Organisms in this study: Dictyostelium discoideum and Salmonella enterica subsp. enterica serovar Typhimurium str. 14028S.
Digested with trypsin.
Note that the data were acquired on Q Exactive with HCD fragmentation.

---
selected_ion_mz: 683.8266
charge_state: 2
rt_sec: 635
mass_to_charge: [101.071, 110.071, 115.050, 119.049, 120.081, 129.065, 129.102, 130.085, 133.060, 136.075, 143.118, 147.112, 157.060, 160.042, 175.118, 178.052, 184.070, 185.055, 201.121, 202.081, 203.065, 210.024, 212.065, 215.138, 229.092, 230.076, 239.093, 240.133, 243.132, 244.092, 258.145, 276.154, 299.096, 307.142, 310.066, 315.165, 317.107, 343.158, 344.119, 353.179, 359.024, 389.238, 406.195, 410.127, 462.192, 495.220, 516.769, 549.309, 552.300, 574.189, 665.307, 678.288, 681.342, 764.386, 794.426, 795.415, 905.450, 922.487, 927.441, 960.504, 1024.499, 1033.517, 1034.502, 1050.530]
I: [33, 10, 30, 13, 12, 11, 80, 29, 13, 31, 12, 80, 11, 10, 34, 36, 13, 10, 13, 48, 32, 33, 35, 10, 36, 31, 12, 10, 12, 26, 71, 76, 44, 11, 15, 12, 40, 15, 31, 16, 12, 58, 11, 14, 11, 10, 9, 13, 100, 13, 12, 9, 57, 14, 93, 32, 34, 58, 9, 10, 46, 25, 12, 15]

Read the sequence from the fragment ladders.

A neutral mass of 1365.639 Da follows from the precursor at m/z 683.8266 with charge 2+.

Reading the y ions from the C-terminus, with water plus a proton (19.018) as the start:
y1 147.112: +128.094 = K
y2 276.154: +129.042 = E
y3 389.238: +113.084 = L/I
y4 552.300: +163.062 = Y
y5 681.342: +129.042 = a mass that would fit E
y6 794.426: +113.084 = L/I
y7 922.487: +128.061 = Q
From the final y ion to the full peptide (MH+): 444.16 = a gap, not read here

b ladder, starting at 1.007 for a proton, read from the N-terminus:
b? 115.050: +114.043 = a mass that would fit N, or G + G
b? 202.081: +87.031 = S
b? 317.107: +115.026 = D

b 317.107 plus y 922.487 differs from the neutral mass plus two protons by 128.06 = Q

Result: [114.043 Da]SDQQL[129.042 Da]YLEK, incomplete where a mass is shown. Mass does not tell L from I, so L stands for either.

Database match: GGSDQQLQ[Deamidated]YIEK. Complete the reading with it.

Gap 114.043 -> GG (114.043)
Gap 129.042 -> Q[Deamidated] (129.043)
The whole peptide comes to 1365.641 Da, against 1365.639 measured.

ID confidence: high
Identified fragments: y1 (147.112), y2 (276.154), y3 (389.238), y4 (552.300), y5 (681.342), y6 (794.426), y7 (922.487), b2 (115.050), b3 (202.081), b4 (317.107), y1-H2O (129.102), y1-NH3 (130.085), y2-H2O (258.145), y7-NH3 (905.450), y8-NH3 (1033.517), y8-H2O^2 (516.769), b3-H2O (184.070), b4-H2O (299.096), SD-H2O internal (185.055), SD internal (203.065), LQ[Deamidated]-CO internal (215.138), LQ[Deamidated] internal (243.132), DQ internal (244.092), LQ[Deamidated]Y internal (406.195), immonium Q (101.071), immonium Y (136.075)